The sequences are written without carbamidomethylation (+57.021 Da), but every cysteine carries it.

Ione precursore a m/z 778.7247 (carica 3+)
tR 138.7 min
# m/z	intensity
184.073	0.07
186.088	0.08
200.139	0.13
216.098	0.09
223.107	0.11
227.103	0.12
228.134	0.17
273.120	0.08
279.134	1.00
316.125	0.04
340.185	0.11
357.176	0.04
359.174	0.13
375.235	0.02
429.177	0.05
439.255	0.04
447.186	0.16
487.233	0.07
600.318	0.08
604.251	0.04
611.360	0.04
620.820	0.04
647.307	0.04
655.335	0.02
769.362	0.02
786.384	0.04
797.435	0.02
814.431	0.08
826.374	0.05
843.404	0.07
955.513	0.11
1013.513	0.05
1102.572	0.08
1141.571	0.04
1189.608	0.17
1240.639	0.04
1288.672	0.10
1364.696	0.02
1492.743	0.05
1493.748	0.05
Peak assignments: 279.134 -> y2; 228.134 -> b2; 359.174 -> b3; 487.233 -> b4; 600.318 -> b5; 786.384 -> b7; 843.404 -> b8; 1013.513 -> b10; 1141.571 -> b11; 1240.639 -> b12; 769.362 -> b7-NH3; 826.374 -> b8-NH3; 200.139 -> a2; 186.088 -> GQ internal; 216.098 -> SQ internal; 357.176 -> QID internal
Rank 1: NLMQIDAGLGQVVATDTSQIPY
Posterior probability: 90%
Close rivals: nothing close
Mass error: -2.2 ppm
Explained intensity: 56%
Cleavages seen: 10 of 21
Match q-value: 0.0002
Peptide ends: one end was not made by the enzyme

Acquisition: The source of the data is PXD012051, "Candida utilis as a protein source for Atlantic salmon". Sample source (organism): Salmo salar. Sample conditions: material: blood plasma. The proteins were cleaved with trypsin. Note that the instrument was Q Exactive.